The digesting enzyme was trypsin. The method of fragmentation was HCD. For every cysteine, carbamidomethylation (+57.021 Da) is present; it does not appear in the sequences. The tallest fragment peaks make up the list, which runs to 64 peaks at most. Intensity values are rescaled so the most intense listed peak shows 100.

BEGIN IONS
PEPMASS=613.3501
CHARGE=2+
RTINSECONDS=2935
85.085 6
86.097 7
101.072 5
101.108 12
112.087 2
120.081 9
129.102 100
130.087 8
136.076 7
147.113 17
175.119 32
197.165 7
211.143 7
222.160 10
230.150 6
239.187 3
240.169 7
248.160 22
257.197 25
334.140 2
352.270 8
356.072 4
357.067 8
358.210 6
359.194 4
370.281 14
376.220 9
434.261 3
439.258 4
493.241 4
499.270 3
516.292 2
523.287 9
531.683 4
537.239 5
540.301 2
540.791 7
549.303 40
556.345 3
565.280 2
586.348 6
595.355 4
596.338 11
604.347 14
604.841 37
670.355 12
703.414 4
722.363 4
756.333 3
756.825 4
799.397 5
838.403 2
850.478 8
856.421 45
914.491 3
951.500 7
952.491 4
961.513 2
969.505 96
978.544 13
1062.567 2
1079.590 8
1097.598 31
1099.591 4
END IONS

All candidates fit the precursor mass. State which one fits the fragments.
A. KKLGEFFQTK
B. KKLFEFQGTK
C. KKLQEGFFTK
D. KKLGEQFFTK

Choose A, KKLGEFFQTK.

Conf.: 0.99
Assigned peaks:
mz,ion
86.097,Imm-L/I
101.072,Imm-Q
101.108,a1
120.081,Imm-F
129.102,y1-18
130.087,y1-17
147.113,y1
230.150,y2-18
239.187,b2-18
240.169,b2-17
248.160,y2
257.197,b2
334.140,int. GEF
352.270,b3-18
358.210,y3-18
359.194,y3-17
370.281,b3
376.220,y3
523.287,y4
540.301,b9^2+
540.791,y9-17^2+
549.303,y9^2+
556.345,b5
604.347,p-18^2+
604.841,p-17^2+
670.355,y5
703.414,b6
799.397,y6
838.403,y7-18
850.478,b7
856.421,y7
951.500,y8-18
961.513,b8-17
969.505,y8
978.544,b8
1062.567,b9-17
1079.590,b9
1097.598,y9